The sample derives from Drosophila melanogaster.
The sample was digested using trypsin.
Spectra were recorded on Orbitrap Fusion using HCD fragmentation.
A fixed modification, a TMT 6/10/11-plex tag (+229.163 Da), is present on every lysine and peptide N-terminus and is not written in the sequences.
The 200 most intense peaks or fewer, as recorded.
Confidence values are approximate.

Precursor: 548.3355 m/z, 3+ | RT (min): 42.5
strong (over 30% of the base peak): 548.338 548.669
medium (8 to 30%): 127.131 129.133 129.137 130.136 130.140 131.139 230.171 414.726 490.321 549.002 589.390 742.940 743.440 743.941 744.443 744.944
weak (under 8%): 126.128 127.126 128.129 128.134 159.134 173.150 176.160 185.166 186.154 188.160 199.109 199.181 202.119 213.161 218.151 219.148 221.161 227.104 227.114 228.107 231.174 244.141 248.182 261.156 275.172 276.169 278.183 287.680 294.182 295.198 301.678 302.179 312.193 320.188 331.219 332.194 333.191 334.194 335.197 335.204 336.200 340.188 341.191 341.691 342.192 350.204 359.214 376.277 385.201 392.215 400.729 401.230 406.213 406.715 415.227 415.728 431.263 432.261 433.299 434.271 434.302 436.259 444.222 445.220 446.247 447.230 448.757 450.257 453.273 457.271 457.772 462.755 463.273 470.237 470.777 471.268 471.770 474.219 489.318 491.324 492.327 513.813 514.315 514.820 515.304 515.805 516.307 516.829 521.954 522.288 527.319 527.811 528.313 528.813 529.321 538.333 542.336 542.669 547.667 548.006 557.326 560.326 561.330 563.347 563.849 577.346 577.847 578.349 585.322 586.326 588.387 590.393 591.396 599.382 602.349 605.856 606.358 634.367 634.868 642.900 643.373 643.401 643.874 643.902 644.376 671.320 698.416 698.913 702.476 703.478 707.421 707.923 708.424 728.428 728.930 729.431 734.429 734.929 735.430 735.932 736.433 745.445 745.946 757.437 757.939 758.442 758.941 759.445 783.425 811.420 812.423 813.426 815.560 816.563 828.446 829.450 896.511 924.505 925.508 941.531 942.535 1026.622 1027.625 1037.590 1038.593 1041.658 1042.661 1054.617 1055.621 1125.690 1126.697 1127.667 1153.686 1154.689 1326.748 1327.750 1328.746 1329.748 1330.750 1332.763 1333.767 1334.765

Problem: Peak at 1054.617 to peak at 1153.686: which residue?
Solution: The gap equals 99.069 and corresponds to valine (V), which has a residue mass of 99.068.

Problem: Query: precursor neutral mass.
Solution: 1641.985 Da, i.e. (m/z − 1.00728) × 3.

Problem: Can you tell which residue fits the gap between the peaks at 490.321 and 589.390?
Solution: They sit 99.069 apart, and that matches valine (V) (residue mass 99.068).

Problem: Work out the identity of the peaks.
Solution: {"126.128": "reporter ion", "127.126": "reporter ion", "127.131": "reporter ion", "128.129": "reporter ion", "128.134": "reporter ion", "129.133": "reporter ion", "129.137": "reporter ion", "130.136": "reporter ion", "130.140": "reporter ion", "131.139": "reporter ion", "185.166": "internal-IV-CO", "199.109": "internal-PE-CO", "213.161": "internal-IV", "227.104": "internal-PE", "228.107": "internal-PE+i", "230.171": "tag ion", "231.174": "tag ion+i", "244.141": "internal-SR", "295.198": "y4²⁺", "301.678": "b3²⁺", "302.179": "b3²⁺+i", "331.219": "a1", "340.188": "internal-PEI", "341.191": "internal-PEI+i", "341.691": "b4-NH3²⁺", "342.192": "b4-NH3²⁺+i", "350.204": "b4²⁺", "359.214": "b1", "376.277": "y1", "406.213": "b5-NH3²⁺", "406.715": "b5-NH3²⁺+i", "414.726": "b5²⁺", "415.227": "b5²⁺+i", "415.728": "b5²⁺+2i", "433.299": "y2", "434.302": "y2+i", "446.247": "b2", "453.273": "internal-PEII", "462.755": "b6-NH3²⁺", "470.237": "internal-SRPE", "471.268": "b6²⁺", "471.770": "b6²⁺+i", "490.321": "y3", "491.324": "y3+i", "492.327": "y3+2i", "527.811": "b7²⁺", "528.313": "b7²⁺+i", "528.813": "b7²⁺+2i", "542.336": "parent-H2O³⁺", "542.669": "parent-H2O³⁺+i", "548.338": "parent³⁺", "548.669": "parent³⁺+i", "549.002": "parent³⁺+2i", "577.346": "b8²⁺", "577.847": "b8²⁺+i", "578.349": "b8²⁺+2i", "585.322": "b3-NH3", "586.326": "b3-NH3+i", "589.390": "y4", "590.393": "y4+i", "591.396": "y4+2i", "599.382": "y9²⁺", "602.349": "b3", "605.856": "b9²⁺", "606.358": "b9²⁺+i", "634.367": "b10²⁺", "634.868": "b10²⁺+i", "642.900": "y10²⁺", "643.401": "y10²⁺+i", "643.902": "y10²⁺+2i", "702.476": "y5", "703.478": "y5+i", "811.420": "b5-NH3", "812.423": "b5-NH3+i", "813.426": "b5-NH3+2i", "815.560": "y6", "816.563": "y6+i", "828.446": "b5", "829.450": "b5+i", "924.505": "b6-NH3", "925.508": "b6-NH3+i", "941.531": "b6", "942.535": "b6+i", "1026.622": "a7", "1027.625": "a7+i", "1037.590": "b7-NH3", "1038.593": "b7-NH3+i", "1041.658": "y8", "1042.661": "y8+i", "1054.617": "b7", "1055.621": "b7+i", "1125.690": "a8", "1126.697": "a8+i", "1153.686": "b8", "1154.689": "b8+i"}

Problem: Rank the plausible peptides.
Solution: ESRPEIIVGGK
P(correct): 99%